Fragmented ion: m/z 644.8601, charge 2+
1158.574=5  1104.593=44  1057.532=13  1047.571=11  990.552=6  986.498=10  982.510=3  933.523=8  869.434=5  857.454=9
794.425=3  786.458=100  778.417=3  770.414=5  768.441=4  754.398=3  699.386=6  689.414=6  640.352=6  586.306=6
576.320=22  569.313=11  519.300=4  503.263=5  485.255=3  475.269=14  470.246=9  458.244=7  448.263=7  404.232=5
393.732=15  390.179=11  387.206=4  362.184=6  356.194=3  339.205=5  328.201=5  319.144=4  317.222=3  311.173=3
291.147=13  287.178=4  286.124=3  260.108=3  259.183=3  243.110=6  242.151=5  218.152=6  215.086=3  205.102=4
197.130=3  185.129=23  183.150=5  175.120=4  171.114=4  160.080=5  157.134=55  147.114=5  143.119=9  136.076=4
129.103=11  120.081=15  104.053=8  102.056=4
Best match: ALGGGFPIGAMVAK (0.99)
Modified residues: none
Formula: C59H97N15O15S
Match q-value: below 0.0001
Protein match: Acetylornithine aminotransferase (argD, A0A1M6J1T1)
Residues: 253-266
Neutral mass: 1287.706 Da
Fragment assignments: 104.053 = imm M, 120.081 = imm F, 129.103 = y1-H2O+, 143.119 = int LG-CO, 147.114 = y1+, 157.134 = a2+, 171.114 = int LG, 185.129 = b2+, 218.152 = y2+, 242.151 = b3+, 260.108 = int GAM, 317.222 = y3+, 319.144 = int GGGF, 328.201 = a5+, 339.205 = int PIGA, 356.194 = b5+, 393.732 = y8++, 448.263 = y4+, 470.246 = int PIGAM, 475.269 = a6+, 485.255 = b6-H2O+, 503.263 = b6+, 519.300 = y5+, 569.313 = int PIGAMV, 576.320 = y6+, 689.414 = y7+, 770.414 = b9+, 786.458 = y8+, 933.523 = y9+, 990.552 = y10+, 1047.571 = y11+, 1104.593 = y12+

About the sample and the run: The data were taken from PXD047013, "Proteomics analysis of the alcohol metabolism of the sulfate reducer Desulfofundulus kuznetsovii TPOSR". The sample under study is from Desulfofundulus sp. TPOSR. The sample: strain: TPOSR (DSM 110707); genome: GCF_011393055.1; material: cells; treatment: lactate (20 mM) as electron donor; time: mid-exponential phase. The proteins underwent trypsin digestion. The fragmentation method was HCD, and the measurements were made on Orbitrap Exploris 480.